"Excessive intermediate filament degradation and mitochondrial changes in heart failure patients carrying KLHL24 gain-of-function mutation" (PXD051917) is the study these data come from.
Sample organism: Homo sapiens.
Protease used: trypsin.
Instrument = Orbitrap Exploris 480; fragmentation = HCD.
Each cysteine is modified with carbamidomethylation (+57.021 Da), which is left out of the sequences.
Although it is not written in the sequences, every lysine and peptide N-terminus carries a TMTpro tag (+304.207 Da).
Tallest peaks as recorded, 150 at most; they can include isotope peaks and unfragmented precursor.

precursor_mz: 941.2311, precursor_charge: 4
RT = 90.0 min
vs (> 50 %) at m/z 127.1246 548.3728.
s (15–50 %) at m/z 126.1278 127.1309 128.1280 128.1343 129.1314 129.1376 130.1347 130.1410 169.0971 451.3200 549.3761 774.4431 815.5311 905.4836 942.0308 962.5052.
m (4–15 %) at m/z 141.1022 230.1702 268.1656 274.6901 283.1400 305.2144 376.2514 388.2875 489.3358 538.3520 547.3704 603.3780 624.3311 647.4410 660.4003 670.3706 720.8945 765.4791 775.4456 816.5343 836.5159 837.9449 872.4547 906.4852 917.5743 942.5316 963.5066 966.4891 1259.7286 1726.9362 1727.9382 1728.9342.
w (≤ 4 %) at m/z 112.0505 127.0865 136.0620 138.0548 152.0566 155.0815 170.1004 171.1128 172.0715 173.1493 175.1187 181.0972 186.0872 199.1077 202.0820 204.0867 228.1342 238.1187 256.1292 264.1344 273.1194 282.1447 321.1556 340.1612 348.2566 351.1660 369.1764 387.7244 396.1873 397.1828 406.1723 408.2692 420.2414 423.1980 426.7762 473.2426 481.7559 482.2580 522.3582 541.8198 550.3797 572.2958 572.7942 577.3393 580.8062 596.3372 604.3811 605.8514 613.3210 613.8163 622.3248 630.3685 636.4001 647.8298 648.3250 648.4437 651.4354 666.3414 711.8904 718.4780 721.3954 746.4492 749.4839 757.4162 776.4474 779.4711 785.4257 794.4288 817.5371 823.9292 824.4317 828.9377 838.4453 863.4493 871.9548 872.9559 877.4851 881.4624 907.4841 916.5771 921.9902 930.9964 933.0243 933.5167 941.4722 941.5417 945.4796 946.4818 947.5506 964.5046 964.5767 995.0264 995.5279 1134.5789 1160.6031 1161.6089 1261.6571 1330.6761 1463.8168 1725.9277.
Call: AINGNMGPTTSLNASNSNETGGGGPANGTPAVPK, probability 0.90
Mods: only the fixed ones
Molecular formula: C144[13C]14H259N43[15N]4O56S
Bond coverage: 15 of 33
Protein match: Signal-induced proliferation-associated 1-like protein 2 (SIPA1L2, Q9P2F8)
Location: 40-73
Precursor neutral mass: 3760.895 Da
Ion assignments:
| m/z | ion |
|---|---|
| 548.3728 | y2 |
| 127.1246 | tag reporter |
| 128.1280 | tag reporter |
| 128.1343 | tag reporter |
| 127.1309 | tag reporter |
| 126.1278 | tag reporter |
| 130.1410 | tag reporter |
| 130.1347 | tag reporter |
| 129.1314 | tag reporter |
| 129.1376 | tag reporter |
| 815.5311 | y5 |
| 962.5052 | b7 |
| 169.0971 | int. PA |
| 549.3761 | y2 13C |
| 774.4431 | b5 |
| 905.4836 | b6 |
| 451.3200 | y1 |
| 963.5066 | b7 13C |
| 305.2144 | cleaved tag |
| 489.3358 | b2 |
| 816.5343 | y5 13C |
| 647.4410 | y3 |
| 376.2514 | b1 |
| 141.1022 | int. PA-CO |
| 603.3780 | b3 |
| 268.1656 | int. PAV |
| 906.4852 | b6 13C |
| 274.6901 | y2++ |
| 775.4456 | b5 13C |
| 660.4003 | b4 |
| 283.1400 | int. PAN |
| 238.1187 | int. GPT-H2O |
| 945.4796 | b7-NH3 |
| 1160.6031 | b9 |
| 340.1612 | int. GPAN |
| 171.1128 | int. AV |
| 181.0972 | int. PT-H2O |
| 155.0815 | int. GP |
| 877.4851 | a6 |
| 746.4492 | a5 |
| 228.1342 | int. IN |
| 718.4780 | y4 |
| 550.3797 | y2 13C2 |
| 408.2692 | y5++ |
| 348.2566 | a1 |
| 199.1077 | int. PT |
| 604.3811 | b3 13C |
| 757.4162 | b5-NH3 |
| 817.5371 | y5 13C2 |
| 1330.6761 | b11-H2O |
| 186.0872 | int. NA |
| 648.4437 | y3 13C |
| 964.5046 | b7 13C2 |
| 907.4841 | b6 13C2 |
| 202.0820 | int. SN |
| 170.1004 | int. PA 13C |
| 1261.6571 | b10 |
| 256.1292 | int. GPT |
| 273.1194 | int. NAS |
| 946.4818 | b7-NH3 13C |
| 127.0865 | int. GP-CO |
| 776.4474 | b5 13C2 |
| 172.0715 | int. NG |
| 1161.6089 | b9 13C |
| 916.5771 | y6 |